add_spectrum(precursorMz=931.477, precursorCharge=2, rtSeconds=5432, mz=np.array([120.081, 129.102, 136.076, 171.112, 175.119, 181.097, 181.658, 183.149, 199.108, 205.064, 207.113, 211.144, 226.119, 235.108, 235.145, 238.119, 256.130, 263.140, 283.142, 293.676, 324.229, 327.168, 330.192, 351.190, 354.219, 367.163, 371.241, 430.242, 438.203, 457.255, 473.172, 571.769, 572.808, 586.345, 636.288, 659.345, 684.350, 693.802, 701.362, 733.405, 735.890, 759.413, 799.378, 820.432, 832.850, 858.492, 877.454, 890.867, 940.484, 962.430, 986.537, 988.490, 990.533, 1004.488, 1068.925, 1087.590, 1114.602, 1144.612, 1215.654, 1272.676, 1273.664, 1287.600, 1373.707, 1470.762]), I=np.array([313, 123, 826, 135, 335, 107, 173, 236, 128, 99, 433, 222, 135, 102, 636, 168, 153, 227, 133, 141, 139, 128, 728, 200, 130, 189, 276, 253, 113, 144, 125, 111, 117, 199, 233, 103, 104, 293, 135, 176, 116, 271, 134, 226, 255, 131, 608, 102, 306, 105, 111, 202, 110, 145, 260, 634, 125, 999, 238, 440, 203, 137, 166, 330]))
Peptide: YVEPTGAGPLGSGTGFPVR
Posterior probability: 99%
Modified residues: none
Molecular formula: C84H128N22O26
Theoretical neutral mass: 1860.9370 Da
Explained intensity: 58%
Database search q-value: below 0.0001
Protein: Multidomain regulatory protein Rv1364c (Rv1364c, P9WLZ7)
Protein positions: 295-313
Ion assignments: 120.081 [immonium F] | 136.076 [immonium Y] | 171.112 [int. LG] | 175.119 [y1] | 181.097 [int. PT-H2O] | 183.149 [int. PL-CO] | 199.108 [int. PT] | 211.144 [int. PL] | 226.119 [int. AGP] | 235.145 [a2] | 238.119 [int. PTG-H2O] | 256.130 [int. PTG] | 263.140 [b2] | 283.142 [int. GAGP] | 327.168 [int. PTGA] | 354.219 [y3-NH3] | 371.241 [y3] | 572.808 [y12(2+)] | 659.345 [y6-NH3] | 733.405 [y7] | 735.890 [y16(2+)] | 820.432 [y8] | 877.454 [y9] | 990.533 [y10] | 1087.590 [y11] | 1144.612 [y12] | 1215.654 [y13] | 1272.676 [y14] | 1287.600 [b14] | 1373.707 [y15] | 1470.762 [y16]

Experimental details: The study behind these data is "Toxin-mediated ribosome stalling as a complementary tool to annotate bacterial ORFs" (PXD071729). The origin of the sample is Mycobacterium tuberculosis H37Rv. The protein sample was treated with trypsin for digestion. Spectra from Orbitrap Eclipse.